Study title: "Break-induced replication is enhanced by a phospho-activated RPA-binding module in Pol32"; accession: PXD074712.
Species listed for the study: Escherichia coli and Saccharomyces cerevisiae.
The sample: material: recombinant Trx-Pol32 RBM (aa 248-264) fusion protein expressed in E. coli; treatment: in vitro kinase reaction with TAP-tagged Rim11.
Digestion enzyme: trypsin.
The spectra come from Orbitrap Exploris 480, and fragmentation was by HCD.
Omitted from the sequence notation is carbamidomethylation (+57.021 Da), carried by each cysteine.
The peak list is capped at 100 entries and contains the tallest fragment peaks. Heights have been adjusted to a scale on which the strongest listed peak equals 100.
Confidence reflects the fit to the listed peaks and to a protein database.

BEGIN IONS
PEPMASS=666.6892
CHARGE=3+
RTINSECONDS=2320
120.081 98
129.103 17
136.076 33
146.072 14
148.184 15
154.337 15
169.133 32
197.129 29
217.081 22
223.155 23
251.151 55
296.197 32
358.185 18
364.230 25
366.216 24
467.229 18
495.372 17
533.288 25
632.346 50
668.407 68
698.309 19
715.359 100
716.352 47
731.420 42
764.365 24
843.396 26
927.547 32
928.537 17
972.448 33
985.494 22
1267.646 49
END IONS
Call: HPGLQVVPVVEQPEAGWR, 90%
PTMs: none
Elemental formula: C91H140N26O25
Monoisotopic mass: 1997.0483 Da
Backbone bonds with an ion: 7 of 17
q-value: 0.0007
Observed mass: 1997.046 Da
Peaks accounted for:
internal-VVP: 296.197
y6²⁺: 358.185
b7²⁺: 366.216
b5: 533.288
b6: 632.346
y6: 715.359
b7: 731.420
y7: 843.396
b9: 927.547
y8: 972.448
y11: 1267.646